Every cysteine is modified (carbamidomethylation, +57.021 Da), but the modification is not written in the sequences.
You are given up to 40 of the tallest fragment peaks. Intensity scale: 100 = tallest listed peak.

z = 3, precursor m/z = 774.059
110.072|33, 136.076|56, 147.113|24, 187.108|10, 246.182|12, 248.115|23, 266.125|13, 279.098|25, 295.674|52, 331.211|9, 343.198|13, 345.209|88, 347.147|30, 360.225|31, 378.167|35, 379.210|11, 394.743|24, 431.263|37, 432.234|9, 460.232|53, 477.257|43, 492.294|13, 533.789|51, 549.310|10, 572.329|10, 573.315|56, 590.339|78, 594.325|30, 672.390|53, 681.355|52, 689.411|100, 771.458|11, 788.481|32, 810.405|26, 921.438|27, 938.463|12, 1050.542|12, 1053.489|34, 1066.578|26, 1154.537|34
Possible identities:
* (ac)-GAHGIIVVYDVTDQESYANVK: 0.99
Chemical formula: C103H158N26O35
Calculated monoisotopic mass: 2319.1383 Da
Explained intensity: 55%
Bond coverage: 10 of 20
Protein match: Ras-related protein Rab-1B (RAB1B, Q9H0U4)
Measured neutral mass: 2319.155 Da
Order not shown by the fragments: G1-V11
Identified fragments: 147.113 y1, 246.182 y2, 360.225 y3, 431.263 y4, 594.325 y5, 681.355 y6, 810.405 y7, 938.463 y8, 1053.489 y9, 1154.537 y10, 343.198 y3-NH3, 921.438 y8-NH3, 347.147 b4-H2O, 460.232 b5-H2O, 573.315 b6-H2O, 672.390 b7-H2O, 771.458 b8-H2O, 266.125 int(AHG), 279.098 int(YD), 378.167 int(VYD), 379.210 int(AHGI), 110.072 imm. H, 136.076 imm. Y

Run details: Sample origin: Homo sapiens. Enzyme used for proteolysis: trypsin. The data were collected using HCD fragmentation.